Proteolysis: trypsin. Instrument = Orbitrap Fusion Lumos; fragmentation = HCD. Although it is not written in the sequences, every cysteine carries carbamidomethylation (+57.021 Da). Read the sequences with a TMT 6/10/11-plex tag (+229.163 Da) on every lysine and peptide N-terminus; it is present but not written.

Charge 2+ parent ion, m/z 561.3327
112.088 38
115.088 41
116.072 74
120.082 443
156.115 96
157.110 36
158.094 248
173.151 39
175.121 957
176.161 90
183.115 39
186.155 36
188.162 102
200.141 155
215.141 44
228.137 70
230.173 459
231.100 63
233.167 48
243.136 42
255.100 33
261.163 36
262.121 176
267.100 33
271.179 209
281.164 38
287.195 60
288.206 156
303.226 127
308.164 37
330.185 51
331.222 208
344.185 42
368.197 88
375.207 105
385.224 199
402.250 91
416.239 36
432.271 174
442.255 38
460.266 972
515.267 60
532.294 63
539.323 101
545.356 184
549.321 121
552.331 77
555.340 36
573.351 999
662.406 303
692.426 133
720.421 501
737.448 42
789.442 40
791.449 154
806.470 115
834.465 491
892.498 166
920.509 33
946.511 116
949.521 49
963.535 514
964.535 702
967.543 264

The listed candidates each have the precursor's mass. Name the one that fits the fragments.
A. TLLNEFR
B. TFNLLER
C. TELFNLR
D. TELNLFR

Answer: C

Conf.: almost certain, 99%
Fragment annotation: 175.121 y1; 288.206 y2; 402.250 y3; 549.321 y4; 662.406 y5; 791.449 y6; 331.222 b1; 460.266 b2; 573.351 b3; 720.421 b4; 834.465 b5; 157.110 y1-H2O; 158.094 y1-NH3; 271.179 y2-NH3; 385.224 y3-NH3; 532.294 y4-NH3; 442.255 b2-H2O; 555.340 b3-H2O; 303.226 a1; 432.271 a2; 545.356 a3; 692.426 a4; 806.470 a5; 552.331 parent-H2O(2+); 200.141 int(NL-CO); 215.141 int(EL-CO); 228.137 int(NL); 233.167 int(LF-CO); 243.136 int(EL); 261.163 int(LF); 262.121 int(FN); 375.207 int(LFN); 112.088 imm R-NH3; 120.082 imm F; 230.173 cleaved tag